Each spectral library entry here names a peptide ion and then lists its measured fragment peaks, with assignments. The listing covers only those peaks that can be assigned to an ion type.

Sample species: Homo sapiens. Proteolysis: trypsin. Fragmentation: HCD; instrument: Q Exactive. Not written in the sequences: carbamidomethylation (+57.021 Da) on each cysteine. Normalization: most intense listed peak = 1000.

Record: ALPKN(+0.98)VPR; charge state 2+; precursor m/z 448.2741
157.134 (391) [a2]  175.120 (78) [y1]  185.129 (81) [b2]  226.156 (147) [internal PK]  255.146 (49) [y2-NH3]  272.173 (115) [y2]
299.173 (39) [y5-NH3++]  307.686 (101) [y5++]  341.183 (65) [internal PKN(+0.98)]  347.700 (23) [y6-NH3++]  356.212 (1000) [y6++]  371.241 (325) [y3]
412.754 (42) [y7++]  440.253 (42) [internal PKN(+0.98)V]  469.245 (12) [y4-NH3]  486.269 (478) [y4]  597.340 (13) [y5-NH3]  614.365 (288) [y5]
694.392 (27) [y6-NH3]  711.417 (717) [y6]
Assignment confidence: firm, 99%